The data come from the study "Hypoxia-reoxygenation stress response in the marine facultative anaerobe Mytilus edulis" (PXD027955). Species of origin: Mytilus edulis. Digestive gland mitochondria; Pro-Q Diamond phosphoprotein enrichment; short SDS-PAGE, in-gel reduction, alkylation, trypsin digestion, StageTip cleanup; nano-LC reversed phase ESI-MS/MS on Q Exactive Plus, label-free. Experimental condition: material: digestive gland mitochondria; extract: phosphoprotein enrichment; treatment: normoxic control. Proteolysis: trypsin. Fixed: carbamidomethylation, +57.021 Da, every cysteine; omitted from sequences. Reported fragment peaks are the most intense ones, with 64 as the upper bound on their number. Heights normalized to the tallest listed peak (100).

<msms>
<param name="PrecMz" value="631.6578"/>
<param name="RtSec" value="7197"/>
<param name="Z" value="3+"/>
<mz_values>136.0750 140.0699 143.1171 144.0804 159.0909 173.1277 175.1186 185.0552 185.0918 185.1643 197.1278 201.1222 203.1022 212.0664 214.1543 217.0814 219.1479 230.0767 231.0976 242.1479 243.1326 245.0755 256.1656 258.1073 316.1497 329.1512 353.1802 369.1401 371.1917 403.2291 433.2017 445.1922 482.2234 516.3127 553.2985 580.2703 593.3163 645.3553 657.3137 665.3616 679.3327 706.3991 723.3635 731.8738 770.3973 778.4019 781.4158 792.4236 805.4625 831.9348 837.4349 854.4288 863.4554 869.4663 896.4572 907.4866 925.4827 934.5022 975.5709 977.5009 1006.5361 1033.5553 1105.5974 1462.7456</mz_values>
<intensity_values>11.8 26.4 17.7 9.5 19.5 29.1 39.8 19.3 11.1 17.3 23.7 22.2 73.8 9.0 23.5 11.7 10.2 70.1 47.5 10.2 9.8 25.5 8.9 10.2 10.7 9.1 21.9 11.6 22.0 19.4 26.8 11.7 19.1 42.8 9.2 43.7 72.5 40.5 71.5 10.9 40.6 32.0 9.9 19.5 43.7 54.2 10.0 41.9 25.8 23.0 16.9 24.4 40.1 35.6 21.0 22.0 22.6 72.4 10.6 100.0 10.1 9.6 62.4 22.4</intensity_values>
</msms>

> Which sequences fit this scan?
#1 TETVDELKNAFELVER | 99%

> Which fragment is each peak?
175.1186 -> y1 | 203.1022 -> a2 | 231.0976 -> b2 | 316.1497 -> TVD internal | 403.2291 -> y3 | 445.1922 -> ETVD internal | 516.3127 -> y4 | 553.2985 -> y9^2 | 645.3553 -> y5 | 665.3616 -> y11-H2O^2 | 723.3635 -> y12-NH3^2 | 731.8738 -> y12^2 | 781.4158 -> y13^2 | 792.4236 -> y6 | 831.9348 -> y14^2 | 863.4554 -> y7 | 896.4572 -> y15^2 | 977.5009 -> y8 | 1105.5974 -> y9 | 1462.7456 -> y12

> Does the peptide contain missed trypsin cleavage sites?
The missed-cleavage count is 1, with no cut after K8.

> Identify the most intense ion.
The identity of the m/z 977.5009 peak is y8: the last 8 residues (NAFELVER), charge 1+.

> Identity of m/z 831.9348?
The ion y14^2 gives the peak at m/z 831.9348; it corresponds to the last 14 residues (TVDELKNAFELVER), charge 2+.